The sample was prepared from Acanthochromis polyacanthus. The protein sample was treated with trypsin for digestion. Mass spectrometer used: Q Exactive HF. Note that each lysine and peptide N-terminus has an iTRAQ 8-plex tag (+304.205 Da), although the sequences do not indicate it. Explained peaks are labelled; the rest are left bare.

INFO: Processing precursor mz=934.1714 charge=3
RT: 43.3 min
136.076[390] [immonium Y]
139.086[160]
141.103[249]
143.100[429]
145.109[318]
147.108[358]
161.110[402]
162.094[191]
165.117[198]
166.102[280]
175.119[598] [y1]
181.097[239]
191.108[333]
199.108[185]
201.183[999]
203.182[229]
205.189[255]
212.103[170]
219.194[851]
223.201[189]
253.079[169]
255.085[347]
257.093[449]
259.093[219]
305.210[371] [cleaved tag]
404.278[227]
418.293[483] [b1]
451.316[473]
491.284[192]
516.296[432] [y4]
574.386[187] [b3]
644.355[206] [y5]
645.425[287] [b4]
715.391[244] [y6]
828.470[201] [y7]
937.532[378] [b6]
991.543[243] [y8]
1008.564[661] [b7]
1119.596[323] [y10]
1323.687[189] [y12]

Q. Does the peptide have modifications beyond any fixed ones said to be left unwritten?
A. No.

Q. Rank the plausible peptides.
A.
#1 LGVAYEAPTVATGFGAYLAQPLMR, probability 99%

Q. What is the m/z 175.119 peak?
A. The ion y1 accounts for m/z 175.119: the last residue (R), charge 1+.